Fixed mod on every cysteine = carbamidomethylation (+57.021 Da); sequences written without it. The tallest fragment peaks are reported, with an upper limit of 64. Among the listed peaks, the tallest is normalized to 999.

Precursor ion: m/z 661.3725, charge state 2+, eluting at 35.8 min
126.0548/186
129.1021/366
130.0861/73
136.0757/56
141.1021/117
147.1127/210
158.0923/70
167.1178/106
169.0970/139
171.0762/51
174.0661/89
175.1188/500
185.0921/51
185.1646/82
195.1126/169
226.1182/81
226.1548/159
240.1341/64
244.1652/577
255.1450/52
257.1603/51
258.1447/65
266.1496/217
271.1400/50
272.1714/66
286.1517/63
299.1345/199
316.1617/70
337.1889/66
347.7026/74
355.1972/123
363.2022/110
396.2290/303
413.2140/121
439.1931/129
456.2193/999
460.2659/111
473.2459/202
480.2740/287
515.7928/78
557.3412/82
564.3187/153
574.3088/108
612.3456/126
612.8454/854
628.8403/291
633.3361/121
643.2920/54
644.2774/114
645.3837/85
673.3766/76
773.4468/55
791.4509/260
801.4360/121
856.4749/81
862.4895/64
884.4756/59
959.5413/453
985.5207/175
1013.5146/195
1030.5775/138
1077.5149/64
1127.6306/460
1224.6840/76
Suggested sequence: PPPAPAPHATLPR
Confidence in the match: 0.99
Explained intensity: 46%
Source protein: Fatty acid synthase (FASN, P49327)
Location: 410-422
Organism: Homo sapiens
Peak identities: 141.1021 -> internal-PA-28, 158.0923 -> y1-17, 167.1178 -> a2, 169.0970 -> internal-PA, 175.1188 -> y1, 195.1126 -> b2, 240.1341 -> internal-APA, 255.1450 -> y2-17, 266.1496 -> internal-PPA, 272.1714 -> y2, 337.1889 -> internal-PAPA, 347.7026 -> y6^2+, 363.2022 -> b4, 396.2290 -> y7^2+, 480.2740 -> y9^2+, 515.7928 -> y10^2+, 557.3412 -> y5, 564.3187 -> y11^2+, 612.8454 -> y12^2+, 773.4468 -> y7-18, 791.4509 -> y7, 862.4895 -> y8, 959.5413 -> y9, 1030.5775 -> y10, 1127.6306 -> y11, 1224.6840 -> y12

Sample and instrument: The biological source of the sample is Homo sapiens. The sample: clinical group: histologically normal; time: fetal; material: liver; extract: basic reversed-phase peptide fractionation; method: basic reversed-phase fractionation, LTQ Orbitrap Elite; fraction: 27. Fragmentation mode: HCD.